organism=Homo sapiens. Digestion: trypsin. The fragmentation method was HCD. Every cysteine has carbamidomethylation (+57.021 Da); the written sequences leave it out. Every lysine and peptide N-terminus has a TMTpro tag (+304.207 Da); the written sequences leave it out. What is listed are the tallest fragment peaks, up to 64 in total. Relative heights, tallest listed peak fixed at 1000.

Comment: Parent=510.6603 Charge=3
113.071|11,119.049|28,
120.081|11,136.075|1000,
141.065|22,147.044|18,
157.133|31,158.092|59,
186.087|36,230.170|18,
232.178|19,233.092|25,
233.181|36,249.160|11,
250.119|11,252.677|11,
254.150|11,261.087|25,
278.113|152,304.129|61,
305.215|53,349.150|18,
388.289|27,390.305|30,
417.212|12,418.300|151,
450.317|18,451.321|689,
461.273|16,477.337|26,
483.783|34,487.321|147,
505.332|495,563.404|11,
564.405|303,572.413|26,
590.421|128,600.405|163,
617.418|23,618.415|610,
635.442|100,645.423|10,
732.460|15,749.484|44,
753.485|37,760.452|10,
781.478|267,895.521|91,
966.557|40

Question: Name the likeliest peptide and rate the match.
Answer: LSIYNALK [90%]

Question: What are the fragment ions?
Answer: 136.08 [immonium Y]; 158.09 [int NA-CO]; 186.09 [int NA]; 250.12 [int YN-CO]; 278.11 [int YN]; 305.22 [whole tag]; 349.15 [int YNA]; 390.31 [a1]; 418.30 [b1]; 451.32 [y1]; 477.34 [a2]; 487.32 [b2-H2O]; 505.33 [b2]; 564.41 [y2]; 590.42 [a3]; 600.41 [b3-H2O]; 618.42 [b3]; 635.44 [y3]; 732.46 [y4-NH3]; 749.48 [y4]; 753.49 [a4]; 781.48 [b4]; 895.52 [b5]; 966.56 [b6]

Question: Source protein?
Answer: Plectin (PLEC, Q15149), residues 3175 to 3182.

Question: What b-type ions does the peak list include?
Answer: b1, b2, b3, b4, b5 and b6.

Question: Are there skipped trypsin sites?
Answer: There are none.

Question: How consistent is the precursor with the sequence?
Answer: Against the calculated m/z of 510.6564, the error is +7.6 ppm.